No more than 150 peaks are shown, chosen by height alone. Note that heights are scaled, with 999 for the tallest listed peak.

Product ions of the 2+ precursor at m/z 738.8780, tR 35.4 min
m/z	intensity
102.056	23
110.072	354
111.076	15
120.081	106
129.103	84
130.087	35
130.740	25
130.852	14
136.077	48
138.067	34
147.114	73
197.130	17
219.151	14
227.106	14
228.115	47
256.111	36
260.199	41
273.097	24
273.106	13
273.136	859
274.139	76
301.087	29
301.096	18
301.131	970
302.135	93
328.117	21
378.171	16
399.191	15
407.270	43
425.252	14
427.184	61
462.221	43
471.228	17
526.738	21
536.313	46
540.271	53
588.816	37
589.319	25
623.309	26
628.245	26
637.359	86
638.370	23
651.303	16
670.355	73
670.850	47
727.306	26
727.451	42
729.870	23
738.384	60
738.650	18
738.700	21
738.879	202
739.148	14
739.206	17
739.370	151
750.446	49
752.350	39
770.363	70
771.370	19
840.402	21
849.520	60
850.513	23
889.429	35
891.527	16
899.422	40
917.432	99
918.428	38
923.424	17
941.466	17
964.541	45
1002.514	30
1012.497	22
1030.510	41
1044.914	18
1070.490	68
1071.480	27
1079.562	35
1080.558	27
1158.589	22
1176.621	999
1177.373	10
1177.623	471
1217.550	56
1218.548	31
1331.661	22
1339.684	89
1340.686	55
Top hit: HYPDDVLTEFIK, probability 99%
Monoisotopic mass: 1475.7296 Da
Error: +8.0 ppm
Matched intensity: 81%
Backbone bonds with an ion: 11 of 11
Order taken from the database: none
Interpreted peaks:
y10	1176.62
b2	301.13
a2	273.14
y10 isotope	1177.62
immonium H	110.07
parent++	738.88
immonium F	120.08
b2 isotope	302.14
y11	1339.68
y5	637.36
y1-H2O	129.10
a2 isotope	274.14
y11++	670.36
y1	147.11
b9	1070.49
PDDV internal	427.18
y7	849.52
b10	1217.55
y11 isotope	1340.69
PDDVL internal	540.27
y6	750.45
immonium Y	136.08
y4	536.31
y8	964.54
y3	407.27
b8-H2O++	462.22
y2	260.20
y10++	588.82
y9	1079.56
y1-NH3	130.09
b10 isotope	1218.55
y9 isotope	1080.56
b5	628.25
b6	727.31
y10++ isotope	589.32
immonium E	102.06
parent-H2O++	729.87
y10-H2O	1158.59
b9-H2O++	526.74
PDD internal	328.12
b7	840.40
b8++	471.23
b8-H2O	923.42
TEF internal	378.17
immonium H isotope	111.08
y7++	425.25

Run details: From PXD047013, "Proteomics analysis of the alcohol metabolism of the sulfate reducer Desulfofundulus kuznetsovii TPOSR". Biological source: Desulfofundulus sp. TPOSR. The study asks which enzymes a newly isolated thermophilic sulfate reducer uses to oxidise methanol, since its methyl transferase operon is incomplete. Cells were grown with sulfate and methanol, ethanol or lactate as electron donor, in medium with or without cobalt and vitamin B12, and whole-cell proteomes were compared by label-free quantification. The protein sample was treated with trypsin for digestion. The spectra come from Orbitrap Exploris 480, and fragmentation was by HCD.